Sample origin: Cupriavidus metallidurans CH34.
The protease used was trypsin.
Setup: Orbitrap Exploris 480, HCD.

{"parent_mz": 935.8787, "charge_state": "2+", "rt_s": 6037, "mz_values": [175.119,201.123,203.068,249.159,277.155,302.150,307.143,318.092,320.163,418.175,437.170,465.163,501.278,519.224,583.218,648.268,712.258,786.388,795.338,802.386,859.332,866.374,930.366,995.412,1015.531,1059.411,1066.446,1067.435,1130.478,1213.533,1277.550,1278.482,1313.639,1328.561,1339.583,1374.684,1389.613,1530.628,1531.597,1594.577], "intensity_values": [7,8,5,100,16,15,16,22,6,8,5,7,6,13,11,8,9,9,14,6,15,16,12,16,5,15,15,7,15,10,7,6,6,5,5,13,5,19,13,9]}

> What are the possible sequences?
YISDDFAEAFEM[Oxidation]EC[Carbamidomethyl]K (firm, 99%)

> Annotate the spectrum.
* 201.123 = internal-IS
* 203.068 = internal-SD
* 249.159 = a2
* 277.155 = b2
* 307.143 = y2
* 318.092 = internal-SDD
* 418.175 = y3-H2O
* 465.163 = internal-SDDF
* 519.224 = y4-CH4SO
* 583.218 = y4
* 648.268 = y5-CH4SO
* 712.258 = y5
* 795.338 = y6-CH4SO
* 859.332 = y6
* 866.374 = y7-CH4SO
* 930.366 = y7
* 995.412 = y8-CH4SO
* 1059.411 = y8
* 1066.446 = y9-CH4SO
* 1594.577 = y13

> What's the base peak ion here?
Identity of m/z 249.159: a2 - the first 2 residues (YI), charge 1+, minus CO.

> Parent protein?
Phosphoenolpyruvate synthase (pps, Q1LNE0), residues 616 to 630.